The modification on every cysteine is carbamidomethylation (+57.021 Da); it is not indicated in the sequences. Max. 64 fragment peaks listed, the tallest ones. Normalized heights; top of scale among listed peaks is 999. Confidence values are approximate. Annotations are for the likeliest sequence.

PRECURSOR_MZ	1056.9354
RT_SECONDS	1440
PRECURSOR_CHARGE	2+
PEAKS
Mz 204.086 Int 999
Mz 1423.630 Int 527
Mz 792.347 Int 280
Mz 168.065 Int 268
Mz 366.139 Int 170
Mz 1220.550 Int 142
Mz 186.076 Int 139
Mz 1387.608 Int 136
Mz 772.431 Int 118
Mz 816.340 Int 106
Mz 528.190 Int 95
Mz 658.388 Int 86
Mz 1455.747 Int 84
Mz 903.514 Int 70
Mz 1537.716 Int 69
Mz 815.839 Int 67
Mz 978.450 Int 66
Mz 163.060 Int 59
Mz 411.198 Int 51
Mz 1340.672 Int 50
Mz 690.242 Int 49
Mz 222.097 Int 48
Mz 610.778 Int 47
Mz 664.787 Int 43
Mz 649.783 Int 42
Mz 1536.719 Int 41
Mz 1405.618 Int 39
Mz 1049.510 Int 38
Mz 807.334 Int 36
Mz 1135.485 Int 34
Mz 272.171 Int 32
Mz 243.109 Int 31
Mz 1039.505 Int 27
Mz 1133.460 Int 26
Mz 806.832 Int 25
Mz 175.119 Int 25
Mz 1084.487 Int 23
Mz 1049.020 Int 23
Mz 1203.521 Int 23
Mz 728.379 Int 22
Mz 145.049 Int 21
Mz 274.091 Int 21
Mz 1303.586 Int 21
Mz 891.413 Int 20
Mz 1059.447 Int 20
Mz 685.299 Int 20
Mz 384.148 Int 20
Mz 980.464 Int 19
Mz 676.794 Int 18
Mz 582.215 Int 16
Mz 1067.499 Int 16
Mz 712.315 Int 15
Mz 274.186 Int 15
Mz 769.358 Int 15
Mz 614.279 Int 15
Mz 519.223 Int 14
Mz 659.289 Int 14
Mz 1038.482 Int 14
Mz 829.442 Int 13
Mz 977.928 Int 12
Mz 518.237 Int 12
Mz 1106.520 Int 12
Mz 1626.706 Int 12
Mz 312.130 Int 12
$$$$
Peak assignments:
- 175.119: y1 +R
- 582.215: y4 +SCC
- 792.347: y6 +PL
- 891.413: y7 +V
- 978.450: y8 +S
- 1106.520: y9 +Q
- 243.109: b2 +NQ
- 312.130: b3-H2O
- 411.198: b4-H2O
- 168.065: ox HexNAc-2H2O
- 186.076: ox HexNAc-H2O
- 204.086: ox HexNAc
- 366.139: ox HexHexNAc
- 528.190: ox Hex2HexNAc
- 610.778: Y0²⁺
- 712.315: Y1²⁺
- 1220.550: Y0
- 1423.630: Y1
- 1626.706: Y2
Call: N(HexNAc2Hex3)QSVPLSCCR 90%
Formula: C81H137N19O42S2; Calculated mass: 2111.8610 Da; Precursor mass error: -2.2 ppm; Bond coverage: 6 of 9; Source protein: Tetraspanin-3 (TSPAN3, O60637); Protein positions: 167-176; Observed mass: 2111.856 Da; Order not shown by the fragments: P5-L6, S7-C9

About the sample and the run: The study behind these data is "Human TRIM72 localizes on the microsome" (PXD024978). The sample is from Homo sapiens. Sample details: strain: HEK293T; material: TRIM72-bound microvesicle fraction (size exclusion chromatography); genotype: overexpression of 2xStrep-tagged human TRIM72; time: 48 h after transfection; extract: streptactin affinity purification and size exclusion fraction, FASP digest. Digest: trypsin. Instrument: Q Exactive (fragmentation by HCD).